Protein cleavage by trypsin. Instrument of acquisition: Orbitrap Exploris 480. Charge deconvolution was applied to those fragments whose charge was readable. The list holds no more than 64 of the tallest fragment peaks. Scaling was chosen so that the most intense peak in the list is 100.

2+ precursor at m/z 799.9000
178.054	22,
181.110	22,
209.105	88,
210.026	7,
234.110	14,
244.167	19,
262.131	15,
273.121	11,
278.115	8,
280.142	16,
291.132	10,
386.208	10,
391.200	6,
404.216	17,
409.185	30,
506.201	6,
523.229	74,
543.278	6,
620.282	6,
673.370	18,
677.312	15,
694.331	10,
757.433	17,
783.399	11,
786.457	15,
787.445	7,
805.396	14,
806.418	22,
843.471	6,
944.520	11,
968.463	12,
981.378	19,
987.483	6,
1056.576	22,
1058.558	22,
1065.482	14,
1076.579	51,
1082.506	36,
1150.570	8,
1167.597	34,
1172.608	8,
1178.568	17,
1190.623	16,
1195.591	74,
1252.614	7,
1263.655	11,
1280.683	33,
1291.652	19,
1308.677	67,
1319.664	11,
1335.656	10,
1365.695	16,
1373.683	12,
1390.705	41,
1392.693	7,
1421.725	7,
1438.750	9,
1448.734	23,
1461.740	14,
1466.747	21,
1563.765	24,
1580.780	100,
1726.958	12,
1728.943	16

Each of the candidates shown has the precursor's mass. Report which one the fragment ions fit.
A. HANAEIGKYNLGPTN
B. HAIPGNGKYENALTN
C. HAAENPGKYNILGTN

Which one? C, HAAENPGKYNILGTN. The b and y ion matches total 8 for A, 7 for B and 20 for C.

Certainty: 99%
Matched peaks: 209.105 (b_2+) | 523.229 (b_5+) | 1195.591 (b_11+) | 1308.677 (b_12+) | 1076.579 (y_10+) | 1390.705 (y_13+) | 1082.506 (b_10+) | 1167.597 (a_11+) | 1280.683 (a_12+) | 409.185 (b_4+) | 1448.734 (b_14-H2O+) | 181.110 (a_2+) | 1466.747 (b_14+) | 1291.652 (b_12-NH3+) | 673.370 (internal PGKYNI) | 1178.568 (b_11-NH3+) | 404.216 (y_4+) | 1190.623 (y_11+) | 280.142 (b_3+) | 1365.695 (b_13+) | 262.131 (b_3-H2O+) | 234.110 (y_2+) | 1461.740 (y_14+) | 1065.482 (b_10-NH3+) | 805.396 (b_8+) | 1373.683 (y_13-NH3+) | 968.463 (b_9+) | 273.121 (y_3-H2O+) | 1319.664 (y_12+) | 386.208 (y_4-H2O+) | 291.132 (y_3+) | 1438.750 (a_14+) | 1172.608 (y_11-H2O+) | 278.115 (internal YN) | 506.201 (b_5-NH3+) | 391.200 (internal YNI) | 620.282 (b_6+)